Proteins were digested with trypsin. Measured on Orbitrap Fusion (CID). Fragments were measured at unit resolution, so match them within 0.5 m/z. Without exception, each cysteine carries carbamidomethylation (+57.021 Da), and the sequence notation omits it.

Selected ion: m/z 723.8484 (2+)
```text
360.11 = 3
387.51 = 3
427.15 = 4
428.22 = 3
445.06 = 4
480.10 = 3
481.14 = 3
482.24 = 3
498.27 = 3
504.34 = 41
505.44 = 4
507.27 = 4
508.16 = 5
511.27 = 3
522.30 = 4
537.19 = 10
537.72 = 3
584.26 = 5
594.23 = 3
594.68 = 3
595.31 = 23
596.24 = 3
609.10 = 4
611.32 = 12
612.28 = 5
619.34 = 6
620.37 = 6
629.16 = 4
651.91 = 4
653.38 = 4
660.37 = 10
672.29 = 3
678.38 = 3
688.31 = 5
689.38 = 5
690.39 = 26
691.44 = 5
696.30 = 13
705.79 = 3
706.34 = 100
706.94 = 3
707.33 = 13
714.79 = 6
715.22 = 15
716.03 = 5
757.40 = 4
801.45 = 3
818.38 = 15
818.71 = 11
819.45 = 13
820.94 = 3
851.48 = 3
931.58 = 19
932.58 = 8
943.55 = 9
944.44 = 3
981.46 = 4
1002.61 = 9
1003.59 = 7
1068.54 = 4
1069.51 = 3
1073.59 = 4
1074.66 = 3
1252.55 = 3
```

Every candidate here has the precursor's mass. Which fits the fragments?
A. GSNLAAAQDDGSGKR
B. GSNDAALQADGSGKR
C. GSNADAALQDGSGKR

Candidate B. Matched b and y fragment ions: 6 for A, 15 for B and 9 for C.

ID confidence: 99%
Annotated peaks:
ion	m/z
y5	504.34
y7	690.39
y9	931.58
p-H2O²⁺	715.22
y8	818.38
b7-H2O	611.32
y11²⁺	537.19
b10	943.55
y10	1002.61
y9 iso1	932.58
y10 iso1	1003.59
y6	619.34
y7 iso1	691.44
b8	757.40
y13²⁺	651.91
b5-H2O	427.15
y11	1073.59
y5 iso1	505.44
y8-NH3	801.45
b10 iso1	944.44
b6-H2O	498.27
y11 iso1	1074.66